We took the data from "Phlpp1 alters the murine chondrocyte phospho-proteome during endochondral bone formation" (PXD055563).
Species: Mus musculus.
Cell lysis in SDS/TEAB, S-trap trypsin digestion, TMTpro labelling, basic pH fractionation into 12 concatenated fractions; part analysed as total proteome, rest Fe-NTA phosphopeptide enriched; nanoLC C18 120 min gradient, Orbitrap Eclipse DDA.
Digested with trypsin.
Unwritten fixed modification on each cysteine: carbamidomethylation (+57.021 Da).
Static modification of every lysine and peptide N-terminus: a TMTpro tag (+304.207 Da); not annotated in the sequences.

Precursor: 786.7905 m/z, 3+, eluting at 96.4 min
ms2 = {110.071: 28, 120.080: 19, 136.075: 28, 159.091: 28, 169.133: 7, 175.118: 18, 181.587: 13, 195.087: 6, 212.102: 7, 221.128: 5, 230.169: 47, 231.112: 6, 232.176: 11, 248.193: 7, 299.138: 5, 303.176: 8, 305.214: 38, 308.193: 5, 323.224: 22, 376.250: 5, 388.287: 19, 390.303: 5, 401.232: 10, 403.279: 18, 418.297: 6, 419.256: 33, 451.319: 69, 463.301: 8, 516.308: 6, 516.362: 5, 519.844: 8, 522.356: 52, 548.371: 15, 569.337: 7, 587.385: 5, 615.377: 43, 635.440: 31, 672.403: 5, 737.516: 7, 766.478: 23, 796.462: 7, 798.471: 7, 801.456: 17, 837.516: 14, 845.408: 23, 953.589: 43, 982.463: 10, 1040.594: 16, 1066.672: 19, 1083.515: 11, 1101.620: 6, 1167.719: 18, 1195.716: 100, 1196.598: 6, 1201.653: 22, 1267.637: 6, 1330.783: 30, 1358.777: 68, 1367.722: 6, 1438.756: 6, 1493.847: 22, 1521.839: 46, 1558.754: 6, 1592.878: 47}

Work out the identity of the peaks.
451.319 → y1 +K
522.356 → y2 +A
635.440 → y3 +L
766.478 → y4 +M
837.516 → y5 +A
737.516 → b1 +K
953.589 → b3 +SE
1066.672 → b4 +I
1195.716 → b5 +E
1358.777 → b6 +Y
1521.839 → b7 +Y
1592.878 → b8 +A
1167.719 → a5
1330.783 → a6
1493.847 → a7
136.075 → imm(Y)
305.214 → tag ion

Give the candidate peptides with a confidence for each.
KSEIEYYAMLAK
Conf.: near certain
Competing matches: -

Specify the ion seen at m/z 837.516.
That peak, m/z 837.516, is y5: the last 5 residues (AMLAK), charge 1+.

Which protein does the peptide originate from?
Large ribosomal subunit protein eL30 (Rpl30, P62889), residues 57 to 68.